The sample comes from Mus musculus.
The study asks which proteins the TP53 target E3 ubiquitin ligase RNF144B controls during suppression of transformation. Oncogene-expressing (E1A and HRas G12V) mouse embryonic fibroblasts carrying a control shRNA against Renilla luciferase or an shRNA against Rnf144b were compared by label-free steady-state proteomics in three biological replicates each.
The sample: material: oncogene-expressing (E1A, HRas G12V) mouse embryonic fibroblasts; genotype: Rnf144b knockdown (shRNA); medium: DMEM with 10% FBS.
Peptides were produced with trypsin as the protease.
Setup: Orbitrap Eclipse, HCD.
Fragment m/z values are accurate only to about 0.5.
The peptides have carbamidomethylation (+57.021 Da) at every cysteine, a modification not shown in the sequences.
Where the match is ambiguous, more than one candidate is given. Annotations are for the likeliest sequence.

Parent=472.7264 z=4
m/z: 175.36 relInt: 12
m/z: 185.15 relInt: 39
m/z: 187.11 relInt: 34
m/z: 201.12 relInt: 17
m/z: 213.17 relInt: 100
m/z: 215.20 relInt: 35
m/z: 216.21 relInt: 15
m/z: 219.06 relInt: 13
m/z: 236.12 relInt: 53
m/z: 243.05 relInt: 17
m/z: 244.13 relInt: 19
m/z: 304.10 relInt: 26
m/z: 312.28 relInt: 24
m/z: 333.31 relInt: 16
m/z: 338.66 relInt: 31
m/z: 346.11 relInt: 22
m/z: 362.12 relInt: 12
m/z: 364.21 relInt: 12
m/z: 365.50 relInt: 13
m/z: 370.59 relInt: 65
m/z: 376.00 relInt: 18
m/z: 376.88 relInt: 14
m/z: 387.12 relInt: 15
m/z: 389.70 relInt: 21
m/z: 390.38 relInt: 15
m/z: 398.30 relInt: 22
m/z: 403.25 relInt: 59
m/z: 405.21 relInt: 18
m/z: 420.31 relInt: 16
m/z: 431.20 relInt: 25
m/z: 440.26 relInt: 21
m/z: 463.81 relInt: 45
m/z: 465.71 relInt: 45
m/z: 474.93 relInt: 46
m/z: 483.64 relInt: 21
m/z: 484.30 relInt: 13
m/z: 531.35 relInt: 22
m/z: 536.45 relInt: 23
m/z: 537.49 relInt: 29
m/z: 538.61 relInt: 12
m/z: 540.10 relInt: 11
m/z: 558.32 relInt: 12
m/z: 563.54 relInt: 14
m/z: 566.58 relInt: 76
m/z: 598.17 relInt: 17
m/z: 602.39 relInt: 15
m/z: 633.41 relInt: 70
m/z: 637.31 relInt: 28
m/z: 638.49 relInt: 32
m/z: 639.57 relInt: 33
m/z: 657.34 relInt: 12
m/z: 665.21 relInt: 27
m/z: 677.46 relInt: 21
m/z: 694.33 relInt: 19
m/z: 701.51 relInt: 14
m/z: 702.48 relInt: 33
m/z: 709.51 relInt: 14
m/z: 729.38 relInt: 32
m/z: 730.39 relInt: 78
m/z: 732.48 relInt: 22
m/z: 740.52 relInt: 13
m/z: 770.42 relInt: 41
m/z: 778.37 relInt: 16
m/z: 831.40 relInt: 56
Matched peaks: 304.10 y(2); 403.25 y(3); 694.33 y(5); 362.12 b(3); 665.21 b(6); 333.31 b(6)++; 778.37 b(7); 389.70 b(7)++; 440.26 b(8)++; 483.64 b(9)++; 431.20 b(4)-H2O or b(8)-H2O++
Peptide call: SHHSTDITSLDQYVER
Posterior probability: 0.99
PTMs: none | Chemical formula: C79H122N24O30 | Calculated monoisotopic mass: 1886.8759 Da | Error: +0.3 ppm | Explained intensity: 15% | Backbone bonds with an ion: 8 of 15 | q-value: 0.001 | Source protein: Endoplasmin (Hsp90b1, P08113) | Location: 515-530 | Organism: Mus musculus